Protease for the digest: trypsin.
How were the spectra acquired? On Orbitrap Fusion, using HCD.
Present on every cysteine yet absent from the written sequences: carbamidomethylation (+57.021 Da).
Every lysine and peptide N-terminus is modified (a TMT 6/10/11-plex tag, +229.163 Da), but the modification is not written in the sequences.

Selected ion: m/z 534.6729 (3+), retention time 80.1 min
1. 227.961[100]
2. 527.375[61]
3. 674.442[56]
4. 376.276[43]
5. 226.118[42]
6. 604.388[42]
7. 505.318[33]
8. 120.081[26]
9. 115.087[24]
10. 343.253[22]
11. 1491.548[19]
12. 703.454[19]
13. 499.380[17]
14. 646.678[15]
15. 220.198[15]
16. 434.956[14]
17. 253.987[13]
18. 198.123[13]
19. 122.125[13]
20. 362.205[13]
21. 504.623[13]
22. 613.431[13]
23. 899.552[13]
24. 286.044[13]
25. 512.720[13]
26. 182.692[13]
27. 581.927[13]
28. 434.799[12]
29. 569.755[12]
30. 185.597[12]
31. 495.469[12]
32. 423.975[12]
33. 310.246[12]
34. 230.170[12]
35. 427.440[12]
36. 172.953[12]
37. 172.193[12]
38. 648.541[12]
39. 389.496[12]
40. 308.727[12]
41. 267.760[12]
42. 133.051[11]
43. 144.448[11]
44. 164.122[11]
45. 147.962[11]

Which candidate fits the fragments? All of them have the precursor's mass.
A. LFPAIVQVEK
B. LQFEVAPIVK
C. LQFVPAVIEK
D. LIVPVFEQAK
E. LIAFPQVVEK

E, namely LIAFPQVVEK. Number of matched b and y ions: 4 for A, 2 for B, 3 for C, 2 for D and 8 for E.

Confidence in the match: confident
Labelled peaks: 376.276 [y1] | 505.318 [y2] | 604.388 [y3] | 703.454 [y4] | 343.253 [b1] | 527.375 [b3] | 674.442 [b4] | 899.552 [b6] | 499.380 [a3] | 120.081 [F immonium] | 230.170 [tag ion]